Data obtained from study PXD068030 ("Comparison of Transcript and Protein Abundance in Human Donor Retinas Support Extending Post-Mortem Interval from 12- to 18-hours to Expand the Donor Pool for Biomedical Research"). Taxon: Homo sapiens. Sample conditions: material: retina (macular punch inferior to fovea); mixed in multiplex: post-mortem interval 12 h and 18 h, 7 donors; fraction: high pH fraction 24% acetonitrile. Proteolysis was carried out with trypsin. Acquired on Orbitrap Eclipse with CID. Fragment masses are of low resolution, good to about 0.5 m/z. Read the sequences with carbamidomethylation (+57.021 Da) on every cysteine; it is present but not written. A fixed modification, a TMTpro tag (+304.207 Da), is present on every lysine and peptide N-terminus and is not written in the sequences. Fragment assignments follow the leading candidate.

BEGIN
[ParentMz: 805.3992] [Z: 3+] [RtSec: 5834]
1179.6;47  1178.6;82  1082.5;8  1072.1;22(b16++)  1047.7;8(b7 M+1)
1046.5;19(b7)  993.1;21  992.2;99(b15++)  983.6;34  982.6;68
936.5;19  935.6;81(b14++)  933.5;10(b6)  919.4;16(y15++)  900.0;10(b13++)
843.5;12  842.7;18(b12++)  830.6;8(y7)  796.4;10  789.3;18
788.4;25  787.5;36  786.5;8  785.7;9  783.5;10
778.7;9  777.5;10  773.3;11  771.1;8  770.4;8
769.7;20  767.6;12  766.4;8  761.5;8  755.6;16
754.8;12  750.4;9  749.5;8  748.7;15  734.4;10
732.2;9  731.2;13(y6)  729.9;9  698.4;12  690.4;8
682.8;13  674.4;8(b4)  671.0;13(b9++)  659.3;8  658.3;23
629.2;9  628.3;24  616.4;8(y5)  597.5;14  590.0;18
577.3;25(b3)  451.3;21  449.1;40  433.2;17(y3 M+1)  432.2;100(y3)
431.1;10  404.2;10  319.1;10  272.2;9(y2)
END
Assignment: NSAPCVIFFDEVDALCPR
Certainty: highly likely, 90%
Theoretical neutral mass: 2413.1731 Da | Matched intensity: 37% | Protein: Nuclear valosin-containing protein-like (NVL, O15381) | Observed mass: 2413.176 Da | Stretches of unproven order: N1-A3, C5-V6, D10-E11, P17-R18